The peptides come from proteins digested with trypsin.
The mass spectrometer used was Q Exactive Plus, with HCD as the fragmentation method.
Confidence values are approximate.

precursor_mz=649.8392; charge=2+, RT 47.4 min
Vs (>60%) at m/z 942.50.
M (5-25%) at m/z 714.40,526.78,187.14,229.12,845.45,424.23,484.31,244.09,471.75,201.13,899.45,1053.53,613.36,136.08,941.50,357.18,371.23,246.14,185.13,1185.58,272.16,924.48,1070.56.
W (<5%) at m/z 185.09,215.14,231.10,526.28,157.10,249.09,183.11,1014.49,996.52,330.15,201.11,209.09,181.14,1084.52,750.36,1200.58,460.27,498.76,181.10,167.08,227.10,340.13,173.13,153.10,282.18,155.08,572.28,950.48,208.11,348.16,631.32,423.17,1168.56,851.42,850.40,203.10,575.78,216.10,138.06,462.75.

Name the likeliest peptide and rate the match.
  LDQPMTEIVSR[+10.0083] (very strong, 99%)

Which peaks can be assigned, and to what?
942.50: y8, 714.40: y6, 526.78: y9-18(2+), 229.12: b2, 845.45: y7, 484.31: y4, 244.09: int DQ, 471.75: y8(2+), 201.13: a2, 1053.53: y9-17, 613.36: y5, 357.18: b3, 371.23: y3, 185.13: y1, 1185.58: y10, 272.16: y2, 924.48: y8-18, 1070.56: y9, 231.10: int TE, 330.15: int PMT, 572.28: int PMTEI, 1168.56: y10-17, 203.10: int TE-28, 216.10: int DQ-28, 462.75: y8-18(2+)

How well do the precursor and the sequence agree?
Referenced to the computed m/z of 649.8361, the error is +4.8 ppm.